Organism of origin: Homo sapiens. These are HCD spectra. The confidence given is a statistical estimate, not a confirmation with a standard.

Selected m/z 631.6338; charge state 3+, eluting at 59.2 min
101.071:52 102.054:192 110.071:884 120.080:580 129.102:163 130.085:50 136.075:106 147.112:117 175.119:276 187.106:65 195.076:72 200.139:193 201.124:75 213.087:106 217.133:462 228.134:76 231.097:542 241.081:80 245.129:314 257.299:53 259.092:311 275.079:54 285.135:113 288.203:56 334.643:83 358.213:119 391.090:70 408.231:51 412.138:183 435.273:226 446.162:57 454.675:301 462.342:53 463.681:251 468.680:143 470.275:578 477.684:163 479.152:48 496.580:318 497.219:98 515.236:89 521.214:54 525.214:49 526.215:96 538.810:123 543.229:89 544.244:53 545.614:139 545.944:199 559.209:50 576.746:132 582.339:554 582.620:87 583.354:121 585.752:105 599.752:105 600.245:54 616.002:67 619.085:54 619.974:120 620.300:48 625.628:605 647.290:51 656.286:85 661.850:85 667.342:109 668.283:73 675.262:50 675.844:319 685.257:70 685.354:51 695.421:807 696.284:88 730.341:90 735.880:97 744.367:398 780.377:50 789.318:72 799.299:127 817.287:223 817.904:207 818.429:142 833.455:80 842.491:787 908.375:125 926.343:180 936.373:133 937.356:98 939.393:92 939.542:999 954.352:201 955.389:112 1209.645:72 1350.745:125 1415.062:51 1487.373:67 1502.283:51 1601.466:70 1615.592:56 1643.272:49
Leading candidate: EEFHC[Carbamidomethyl]NHPFLFFIR (0.99)
PTMs: carbamidomethylation on C5
Chemical formula: C90H121N23O21S
Calculated mass: 1891.8828 Da
Share of listed intensity explained: 66%
Species: Homo sapiens
Precursor neutral mass: 1891.880 Da
Order taken from the database: C5-N6
Identified fragments:
| m/z | ion |
|---|---|
| 175.12 | y1 |
| 288.20 | y2 |
| 435.27 | y3 |
| 582.34 | y4 |
| 695.42 | y5 |
| 842.49 | y6 |
| 939.54 | y7 |
| 470.28 | y7^2 |
| 538.81 | y8^2 |
| 675.84 | y10^2 |
| 744.37 | y11^2 |
| 496.58 | y11^3 |
| 817.90 | y12^2 |
| 259.09 | b2 |
| 543.23 | b4 |
| 817.29 | b6 |
| 954.35 | b7 |
| 477.68 | b7^2 |
| 526.22 | b8^2 |
| 599.75 | b9^2 |
| 656.29 | b10^2 |
| 667.34 | y10-17^2 |
| 241.08 | b2-18 |
| 525.21 | b4-18 |
| 468.68 | b7-18^2 |
| 102.05 | a1 |
| 231.10 | a2 |
| 625.63 | precursor-18^3 |
| 217.13 | internal PF-28 |
| 245.13 | internal PF |
| 275.08 | internal C[Carbamidomethyl]N |
| 285.14 | internal FH |
| 358.21 | internal PFL |
| 412.14 | internal HC[Carbamidomethyl]N |
| 559.21 | internal FHC[Carbamidomethyl]N |
| 110.07 | imm(H) |
| 120.08 | imm(F) |